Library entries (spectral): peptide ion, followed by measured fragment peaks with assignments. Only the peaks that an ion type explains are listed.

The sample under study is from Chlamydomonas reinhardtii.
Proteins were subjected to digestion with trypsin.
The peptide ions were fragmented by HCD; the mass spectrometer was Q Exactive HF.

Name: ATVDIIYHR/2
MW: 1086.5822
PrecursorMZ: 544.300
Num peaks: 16
110.072 70 imm H
136.076 25 imm Y
145.097 49 a2
173.092 56 b2
173.129 65 internal-TV-CO
175.119 100 y1
201.123 45 internal-TV
244.166 23 a3
254.150 21 b3-H2O
387.190 25 b4
475.242 49 y3
588.326 73 y4
701.403 46 y5
758.408 21 b7-H2O
816.435 94 y6
915.496 26 y7
P(correct): 0.99

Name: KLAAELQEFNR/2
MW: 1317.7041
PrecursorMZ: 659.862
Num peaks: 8
101.071 41 imm Q
175.119 38 y1
242.186 30 b2
495.293 100 b5-H2O
806.415 27 y6
935.445 35 y7
1077.539 89 y9
1190.609 32 y10
P(correct): 0.99

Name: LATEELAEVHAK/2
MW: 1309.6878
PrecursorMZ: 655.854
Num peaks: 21
110.072 72 imm H
129.102 43 y1-H2O
130.086 38 y1-NH3
147.113 39 y1
157.134 100 a2
173.092 26 internal-AT
185.129 100 b2
203.103 23 internal-TE-CO
218.151 39 y2
231.097 58 internal-TE
268.164 29 b3-H2O
286.177 25 b3
355.208 91 y3
360.140 25 internal-TEE
454.277 23 y4
526.253 21 b5-H2O
583.317 38 y5
767.434 60 y7
896.481 67 y8
1025.510 26 y9
1126.566 22 y10
P(correct): 0.99

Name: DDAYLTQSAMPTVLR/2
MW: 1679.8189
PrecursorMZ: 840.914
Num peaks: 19
136.076 68 imm Y
158.092 11 y1-NH3
175.119 56 y1
215.139 10 internal-LT
231.061 33 b2
274.103 15 a3
288.203 10 y2
302.098 100 b3
437.166 12 a4
465.161 23 b4
568.345 9 y5-NH3
585.370 58 y5
716.412 25 y6
787.453 27 y7
874.482 47 y8
985.520 9 y9-NH3
1002.539 35 y9
1103.588 62 y10
1216.675 27 y11
P(correct): 0.90

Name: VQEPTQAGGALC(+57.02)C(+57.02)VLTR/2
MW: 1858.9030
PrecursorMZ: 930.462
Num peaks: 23
101.071 12 imm Q
175.119 25 y1
211.108 27 b2-NH3
228.134 90 b2
230.113 24 internal-TQ
258.109 11 internal-QE
276.166 24 y2
309.155 38 internal-PTQ-H2O
327.165 30 internal-PTQ
357.178 35 b3
389.251 26 y3
398.201 15 internal-PTQA
648.351 12 y5
752.369 22 y14²⁺
752.870 29 y14²⁺ isotope
808.372 20 y6
921.458 37 y7
1049.513 20 y9
1106.547 100 y10
1177.583 85 y11
1305.647 16 y12
1503.748 46 y14
1504.744 48 y14 isotope
P(correct): 0.99